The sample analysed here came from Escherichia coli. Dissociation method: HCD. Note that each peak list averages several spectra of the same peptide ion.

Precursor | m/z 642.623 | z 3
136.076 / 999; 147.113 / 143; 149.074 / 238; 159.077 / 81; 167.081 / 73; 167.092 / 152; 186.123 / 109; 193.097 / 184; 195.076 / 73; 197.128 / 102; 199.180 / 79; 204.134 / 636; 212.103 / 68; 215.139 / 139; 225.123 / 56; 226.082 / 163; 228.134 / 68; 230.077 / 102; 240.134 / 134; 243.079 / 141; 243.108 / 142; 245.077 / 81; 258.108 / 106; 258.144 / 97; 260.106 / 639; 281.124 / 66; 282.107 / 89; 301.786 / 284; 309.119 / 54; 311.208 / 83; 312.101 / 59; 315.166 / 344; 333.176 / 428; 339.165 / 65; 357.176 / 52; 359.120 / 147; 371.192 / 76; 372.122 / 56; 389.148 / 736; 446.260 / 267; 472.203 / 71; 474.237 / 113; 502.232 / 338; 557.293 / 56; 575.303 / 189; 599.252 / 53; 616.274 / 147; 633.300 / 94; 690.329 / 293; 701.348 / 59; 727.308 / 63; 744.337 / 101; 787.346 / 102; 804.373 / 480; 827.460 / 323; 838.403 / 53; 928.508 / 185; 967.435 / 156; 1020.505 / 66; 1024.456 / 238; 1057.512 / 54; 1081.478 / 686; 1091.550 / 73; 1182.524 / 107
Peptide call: MQEINQTGGYNDEIEGK
How sure: 99%
Alternative assignments: none
PTMs: none
Molecular formula: C79H124N22O32S
Calculated mass: 1924.8473 Da
Intensity explained: 75%
Backbone bonds with an ion: 15 of 16
Assigned peaks: {"y1": 147.11, "y2": 204.13, "y3": 333.18, "y3²⁺": 167.09, "y4": 446.26, "y5": 575.30, "y6": 690.33, "y7": 804.37, "y8": 967.44, "y9": 1024.46, "y10": 1081.48, "y11": 1182.52, "b2": 260.11, "b3": 389.15, "b4": 502.23, "b5": 616.27, "b6": 744.34, "y2-H2O": 186.12, "y3-H2O": 315.17, "y5-H2O": 557.29, "y7-NH3": 787.35, "b2-NH3": 243.08, "b3-NH3": 372.12, "b5-NH3": 599.25, "b6-NH3": 727.31, "a4": 474.24, "int(TG)": 159.08, "int(IN)": 228.13, "int(ND)": 230.08, "int(NQ)": 243.11, "int(DE)": 245.08, "int(QE)": 258.11, "int(EIN-H2O)": 339.17, "int(EIN)": 357.18, "int(NDE)": 359.12, "int(QEI)": 371.19, "int(NDEI)": 472.20, "immonium Y": 136.08}